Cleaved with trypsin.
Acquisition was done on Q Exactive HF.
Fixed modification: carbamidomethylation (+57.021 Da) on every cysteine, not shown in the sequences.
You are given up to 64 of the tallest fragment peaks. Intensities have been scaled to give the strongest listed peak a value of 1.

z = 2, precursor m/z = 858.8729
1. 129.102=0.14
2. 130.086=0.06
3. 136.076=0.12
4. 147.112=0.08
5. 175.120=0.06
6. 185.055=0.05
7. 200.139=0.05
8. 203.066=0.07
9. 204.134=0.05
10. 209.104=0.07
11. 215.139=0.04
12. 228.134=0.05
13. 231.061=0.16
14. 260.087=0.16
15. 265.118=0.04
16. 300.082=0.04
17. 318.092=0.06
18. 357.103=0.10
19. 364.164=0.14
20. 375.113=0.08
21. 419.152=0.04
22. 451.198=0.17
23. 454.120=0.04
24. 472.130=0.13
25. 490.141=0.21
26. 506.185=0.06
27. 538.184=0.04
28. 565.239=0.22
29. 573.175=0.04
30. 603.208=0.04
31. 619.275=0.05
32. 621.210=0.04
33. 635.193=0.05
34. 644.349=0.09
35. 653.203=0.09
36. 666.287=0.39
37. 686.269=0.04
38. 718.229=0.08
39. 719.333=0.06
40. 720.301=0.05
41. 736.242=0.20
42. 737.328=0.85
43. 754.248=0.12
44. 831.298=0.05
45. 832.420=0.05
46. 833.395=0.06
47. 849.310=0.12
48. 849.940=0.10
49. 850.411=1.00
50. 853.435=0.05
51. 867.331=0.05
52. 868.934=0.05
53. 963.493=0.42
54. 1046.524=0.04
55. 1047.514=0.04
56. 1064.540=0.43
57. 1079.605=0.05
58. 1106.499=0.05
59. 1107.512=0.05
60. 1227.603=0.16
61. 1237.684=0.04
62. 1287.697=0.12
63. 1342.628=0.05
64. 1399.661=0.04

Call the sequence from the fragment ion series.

The neutral mass is 1715.731 Da for the 2+ precursor at m/z 858.8729.

y ions read from the C-terminal end; the starting point is water plus a proton (19.018):
y1 147.112: +128.094 = K
y2 204.134: +57.022 = G
y3 364.164: +160.030 = C(+57.02)
y4 451.198: +87.034 = S
y5 565.239: +114.041 = N
y6 666.287: +101.048 = T
y7 737.328: +71.041 = A
y8 850.411: +113.083 = L/I
y9 963.493: +113.082 = L/I
y10 1064.540: +101.047 = T
y11 1227.603: +163.063 = Y
y12 1342.628: +115.025 = D
y13 1399.661: +57.033 = G
Remaining mass between the last y ion and MH+: 317.08 = unidentified residues

b series, read from the N-terminus, beginning at a proton (1.007):
b2 231.061: +230.054 = maybe D + D
b3 318.092: +87.031 = S
b4 375.113: +57.021 = G
b5 490.141: +115.028 = D
b6 653.203: +163.062 = Y
b7 754.248: +101.045 = T
b8 867.331: +113.083 = L/I

These singly charged ions give only part of the sequence: [gap 230.054]SGDYTLLATNSCGK. Leu and Ile weigh the same, so both are written L.

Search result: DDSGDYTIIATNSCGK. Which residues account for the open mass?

The gap of 230.054 is DD, calculated 230.054.
The peptide's calculated mass is 1715.731 Da.

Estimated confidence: 99%
Marked peaks: 129.102 y1-H2O, 130.086 y1-NH3, 136.076 Y immonium, 147.112 y1, 203.066 a2, 204.134 y2, 215.139 internal-TI, 231.061 b2, 260.087 internal-DSG, 265.118 internal-YT, 300.082 b3-H2O, 318.092 b3, 357.103 b4-H2O, 364.164 y3, 375.113 b4, 451.198 y4, 472.130 b5-H2O, 490.141 b5, 565.239 y5, 635.193 b6-H2O, 653.203 b6, 666.287 y6, 720.301 y7-NH3, 736.242 b7-H2O, 737.328 y7, 754.248 b7, 850.411 y8, 867.331 b8, 963.493 y9, 1046.524 y10-H2O, 1047.514 y10-NH3, 1064.540 y10, 1227.603 y11, 1342.628 y12, 1399.661 y13